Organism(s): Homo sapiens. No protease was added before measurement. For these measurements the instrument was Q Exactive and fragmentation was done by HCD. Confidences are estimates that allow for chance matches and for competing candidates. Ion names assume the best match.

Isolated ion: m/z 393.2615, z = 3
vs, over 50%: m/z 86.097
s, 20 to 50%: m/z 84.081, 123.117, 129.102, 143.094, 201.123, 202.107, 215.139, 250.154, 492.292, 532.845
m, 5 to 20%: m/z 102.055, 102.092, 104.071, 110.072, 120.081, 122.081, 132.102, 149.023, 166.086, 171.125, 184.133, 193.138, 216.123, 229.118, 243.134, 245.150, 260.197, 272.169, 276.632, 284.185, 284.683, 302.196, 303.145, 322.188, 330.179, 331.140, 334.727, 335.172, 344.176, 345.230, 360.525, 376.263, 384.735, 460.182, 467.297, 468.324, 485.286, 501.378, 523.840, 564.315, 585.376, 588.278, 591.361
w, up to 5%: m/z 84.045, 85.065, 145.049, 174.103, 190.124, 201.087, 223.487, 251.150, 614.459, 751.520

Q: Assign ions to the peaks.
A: 84.05: Imm-E-H2O | 84.08: Imm-K-NH3 | 86.10: Imm-L/I | 102.06: Imm-E | 110.07: Imm-H | 132.10: y1 | 215.14: a2 | 243.13: b2 | 260.20: y2 | 322.19: internal-AIH | 376.26: y6++ | 468.32: y8++ | 501.38: y4 | 523.84: b9++ | 532.85: y9++ | 564.32: b5 | 614.46: y5 | 751.52: y6

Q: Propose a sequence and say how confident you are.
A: LEAIHIIKKL
How sure: secure, 99%
Alternatives: n/a

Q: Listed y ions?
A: y1, y2, y4, y5, y6, y8 and y9.

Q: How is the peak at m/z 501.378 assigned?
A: For m/z 501.378, the assignment is y4: the last 4 residues (IKKL), charge 1+.

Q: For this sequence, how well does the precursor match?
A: The error is +2.7 ppm, given a calculated m/z of 393.2604.

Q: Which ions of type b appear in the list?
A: b2, b5 and b9.